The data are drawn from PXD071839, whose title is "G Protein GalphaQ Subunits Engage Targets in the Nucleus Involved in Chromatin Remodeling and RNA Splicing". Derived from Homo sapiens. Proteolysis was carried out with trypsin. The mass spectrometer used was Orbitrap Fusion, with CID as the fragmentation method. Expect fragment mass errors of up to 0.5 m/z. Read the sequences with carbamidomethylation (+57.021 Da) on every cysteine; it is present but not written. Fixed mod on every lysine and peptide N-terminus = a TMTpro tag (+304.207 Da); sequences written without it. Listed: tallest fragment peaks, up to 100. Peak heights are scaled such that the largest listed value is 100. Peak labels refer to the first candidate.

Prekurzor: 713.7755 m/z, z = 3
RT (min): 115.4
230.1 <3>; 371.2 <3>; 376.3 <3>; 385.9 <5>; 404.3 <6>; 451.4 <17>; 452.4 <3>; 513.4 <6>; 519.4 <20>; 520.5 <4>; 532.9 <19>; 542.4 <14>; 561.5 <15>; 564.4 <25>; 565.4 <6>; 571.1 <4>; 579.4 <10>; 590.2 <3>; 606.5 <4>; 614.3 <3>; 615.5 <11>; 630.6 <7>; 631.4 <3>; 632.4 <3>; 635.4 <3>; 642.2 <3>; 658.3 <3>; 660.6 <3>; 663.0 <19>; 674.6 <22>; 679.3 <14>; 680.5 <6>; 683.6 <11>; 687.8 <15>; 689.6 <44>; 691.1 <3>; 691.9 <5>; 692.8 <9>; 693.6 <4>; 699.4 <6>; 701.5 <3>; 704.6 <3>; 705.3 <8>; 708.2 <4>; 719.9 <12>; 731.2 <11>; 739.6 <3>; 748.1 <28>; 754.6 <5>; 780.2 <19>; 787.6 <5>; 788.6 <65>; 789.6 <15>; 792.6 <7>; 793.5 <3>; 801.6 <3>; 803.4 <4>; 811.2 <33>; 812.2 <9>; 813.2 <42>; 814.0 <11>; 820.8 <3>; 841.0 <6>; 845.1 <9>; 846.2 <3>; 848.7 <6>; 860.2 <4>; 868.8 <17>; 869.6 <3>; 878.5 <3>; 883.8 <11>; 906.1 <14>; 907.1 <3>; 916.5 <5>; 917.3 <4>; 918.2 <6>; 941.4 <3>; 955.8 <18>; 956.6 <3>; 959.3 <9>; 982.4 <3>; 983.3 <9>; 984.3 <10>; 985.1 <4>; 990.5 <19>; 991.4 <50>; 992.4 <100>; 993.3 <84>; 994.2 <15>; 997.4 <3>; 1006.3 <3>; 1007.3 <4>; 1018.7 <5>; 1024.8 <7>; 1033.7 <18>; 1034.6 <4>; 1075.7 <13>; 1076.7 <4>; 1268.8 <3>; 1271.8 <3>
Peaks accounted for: 376.3 a1 | 404.3 b1 | 451.4 y1 | 452.4 y1 isotope | 519.4 b2 | 520.5 b2 isotope | 532.9 b4++ | 561.5 b5++ | 564.4 y2 | 565.4 y2 isotope | 579.4 y10+++ | 674.6 b7++ | 679.3 y3 | 680.5 y3 isotope | 731.2 b8++ | 754.6 y8++ | 788.6 b9++ | 792.6 y4 | 793.5 y4 isotope | 811.2 y9++ | 845.1 b10++ | 868.8 y10++ | 1018.7 y6 | 1075.7 y7 | 1076.7 y7 isotope
Candidate: VDLKGPEIDIK
Confidence in the match: 99%
Modified residues: only the fixed ones
Formula: C79[13C]21H170N16[15N]6O27
Explained intensity: 30%
Bonds covered: 9 of 10
From protein: Protein AHNAK2 (AHNAK2, Q8IVF2)
Organism: Homo sapiens
Neutral mass: 2138.305 Da